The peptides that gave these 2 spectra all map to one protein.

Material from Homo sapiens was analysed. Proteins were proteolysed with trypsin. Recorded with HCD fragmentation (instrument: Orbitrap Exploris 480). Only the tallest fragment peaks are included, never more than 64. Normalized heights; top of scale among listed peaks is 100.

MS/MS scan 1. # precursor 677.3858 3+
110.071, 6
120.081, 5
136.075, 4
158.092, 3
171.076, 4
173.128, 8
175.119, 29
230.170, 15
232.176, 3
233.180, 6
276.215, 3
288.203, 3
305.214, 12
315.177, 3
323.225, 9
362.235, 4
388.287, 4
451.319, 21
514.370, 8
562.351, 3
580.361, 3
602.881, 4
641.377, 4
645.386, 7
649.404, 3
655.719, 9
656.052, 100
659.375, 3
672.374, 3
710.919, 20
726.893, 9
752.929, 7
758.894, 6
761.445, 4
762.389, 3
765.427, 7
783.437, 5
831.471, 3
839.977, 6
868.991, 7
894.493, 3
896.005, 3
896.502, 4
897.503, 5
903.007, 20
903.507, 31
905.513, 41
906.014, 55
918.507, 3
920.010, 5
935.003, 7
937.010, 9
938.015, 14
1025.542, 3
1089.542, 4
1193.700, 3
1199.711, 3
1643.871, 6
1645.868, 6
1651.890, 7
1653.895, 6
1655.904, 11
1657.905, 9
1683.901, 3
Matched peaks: {"175.119": "y1+ +R", "288.203": "y2+ +I", "514.370": "y4+ +IL", "602.881": "y7++ +EK[+304.2071]E", "710.919": "y9++ +SE", "761.445": "y10++ +T", "362.235": "b1+ +[+304.2071]-G", "758.894": "b8++", "158.092": "y1-NH3+", "752.929": "y10-NH3++", "1651.890": "y11-NH3+", "762.389": "b5-CH4SO+", "920.010": "b11-NH3++", "656.052": "parent-CH4SO+++", "305.214": "whole tag"}
Match: [+304.2071]-GM[+15.9949]TSEEK[+304.2071]EILIR, near certain

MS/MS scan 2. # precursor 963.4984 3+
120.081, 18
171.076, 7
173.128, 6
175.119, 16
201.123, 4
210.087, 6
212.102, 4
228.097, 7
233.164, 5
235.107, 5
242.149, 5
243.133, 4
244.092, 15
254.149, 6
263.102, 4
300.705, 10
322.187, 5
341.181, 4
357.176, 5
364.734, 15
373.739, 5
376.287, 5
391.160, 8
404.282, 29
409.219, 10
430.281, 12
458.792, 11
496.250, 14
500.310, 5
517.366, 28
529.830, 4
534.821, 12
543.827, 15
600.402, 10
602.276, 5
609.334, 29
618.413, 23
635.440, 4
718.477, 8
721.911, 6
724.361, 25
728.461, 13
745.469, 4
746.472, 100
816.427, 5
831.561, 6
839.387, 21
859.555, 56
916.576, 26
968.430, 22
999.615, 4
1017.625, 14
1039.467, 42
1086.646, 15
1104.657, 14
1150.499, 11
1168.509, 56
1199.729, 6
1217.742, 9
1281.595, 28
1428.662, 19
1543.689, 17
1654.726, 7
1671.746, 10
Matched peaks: {"175.119": "y1+ +R", "322.187": "y2+ +F", "409.219": "y3+ +S", "496.250": "y4+ +S", "609.334": "y5+ +L", "724.361": "y6+ +D", "839.387": "y7+ +D", "968.430": "y8+ +E", "1039.467": "y9+ +A", "1168.509": "y10+ +E", "1281.595": "y11+ +I", "1428.662": "y12+ +F", "1543.689": "y13+ +D", "1671.746": "y14+ +Q", "404.282": "b1+ +[+304.2071]-V", "517.366": "b2+ +L", "618.413": "b3+ +T", "746.472": "b4+ +Q", "859.555": "b5+ +I", "916.576": "b6+ +G", "1017.625": "b7+ +T", "1104.657": "b8+ +S", "1217.742": "b9+ +I", "1150.499": "y10-H2O+", "1654.726": "y14-NH3+", "600.402": "b3-H2O+", "728.461": "b4-H2O+", "999.615": "b7-H2O+", "1086.646": "b8-H2O+", "1199.729": "b9-H2O+", "376.287": "a1+", "718.477": "a4+", "831.561": "a5+", "173.128": "internal SI-CO", "201.123": "internal SI", "235.107": "internal SF", "242.149": "internal QI", "243.133": "internal IE", "244.092": "internal QD", "263.102": "internal DF", "357.176": "internal IQD", "391.160": "internal QDF", "120.081": "imm F"}
Match: [+304.2071]-VLTQIGTSIQDFIEAEDDLSSFR, near certain

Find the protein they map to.
Periostin (POSTN, Q15063).

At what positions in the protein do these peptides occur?
VLTQIGTSIQDFIEAEDDLSSFR (229-251), GMTSEEKEILIR (543-554).

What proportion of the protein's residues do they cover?
The coverage comes to 35 of 836 residues, or 4%.